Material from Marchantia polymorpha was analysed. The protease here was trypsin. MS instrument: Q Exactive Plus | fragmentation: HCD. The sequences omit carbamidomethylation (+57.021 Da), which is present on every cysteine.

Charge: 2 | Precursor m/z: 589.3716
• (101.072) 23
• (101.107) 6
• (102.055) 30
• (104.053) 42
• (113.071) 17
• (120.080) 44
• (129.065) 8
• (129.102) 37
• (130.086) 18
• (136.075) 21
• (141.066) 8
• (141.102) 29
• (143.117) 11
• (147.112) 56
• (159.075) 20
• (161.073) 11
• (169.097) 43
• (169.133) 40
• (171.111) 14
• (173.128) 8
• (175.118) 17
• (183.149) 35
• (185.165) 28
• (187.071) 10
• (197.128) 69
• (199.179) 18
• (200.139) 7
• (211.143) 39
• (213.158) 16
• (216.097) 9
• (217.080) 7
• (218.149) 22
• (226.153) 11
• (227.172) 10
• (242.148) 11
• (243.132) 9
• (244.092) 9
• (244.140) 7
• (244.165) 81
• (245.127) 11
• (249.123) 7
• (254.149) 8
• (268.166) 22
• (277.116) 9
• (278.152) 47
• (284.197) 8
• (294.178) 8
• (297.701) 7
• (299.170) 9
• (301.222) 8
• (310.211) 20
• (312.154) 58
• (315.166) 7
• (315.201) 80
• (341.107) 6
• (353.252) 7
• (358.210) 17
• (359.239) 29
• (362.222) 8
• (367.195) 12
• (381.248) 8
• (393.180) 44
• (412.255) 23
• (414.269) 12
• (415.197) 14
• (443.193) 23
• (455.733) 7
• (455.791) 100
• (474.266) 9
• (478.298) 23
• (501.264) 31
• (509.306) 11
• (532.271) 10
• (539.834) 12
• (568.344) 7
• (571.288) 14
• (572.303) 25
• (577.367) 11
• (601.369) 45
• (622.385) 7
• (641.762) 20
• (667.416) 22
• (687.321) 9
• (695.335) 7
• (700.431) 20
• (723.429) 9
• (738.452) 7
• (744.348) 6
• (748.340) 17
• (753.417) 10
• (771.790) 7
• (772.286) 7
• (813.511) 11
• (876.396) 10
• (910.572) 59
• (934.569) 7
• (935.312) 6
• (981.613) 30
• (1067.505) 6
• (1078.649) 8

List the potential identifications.
* VPAPLVPFIPK (99%)

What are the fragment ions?
147.112 -> y1 | 244.165 -> y2 | 601.369 -> y5 | 700.431 -> y6 | 813.511 -> y7 | 910.572 -> y8 | 455.791 -> y8++ | 981.613 -> y9 | 1078.649 -> y10 | 539.834 -> y10++ | 197.128 -> b2 | 268.166 -> b3 | 478.298 -> b5 | 577.367 -> b6 | 934.569 -> b9 | 129.102 -> y1-H2O | 130.086 -> y1-NH3 | 226.153 -> y2-H2O | 169.133 -> a2 | 310.211 -> PLV internal | 358.210 -> PFI internal | 381.248 -> APLV internal | 667.416 -> PLVPFI internal | 101.107 -> immonium K | 120.080 -> immonium F

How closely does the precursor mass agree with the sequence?
A theoretical m/z of 589.3708 puts the error at +1.3 ppm.

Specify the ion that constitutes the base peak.
The signal at m/z 455.791 is annotated y8++: the last 8 residues (PLVPFIPK), charge 2+.

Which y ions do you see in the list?
y1, y2, y5, y6, y7, y8, y9 and y10.

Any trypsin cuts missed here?
Zero.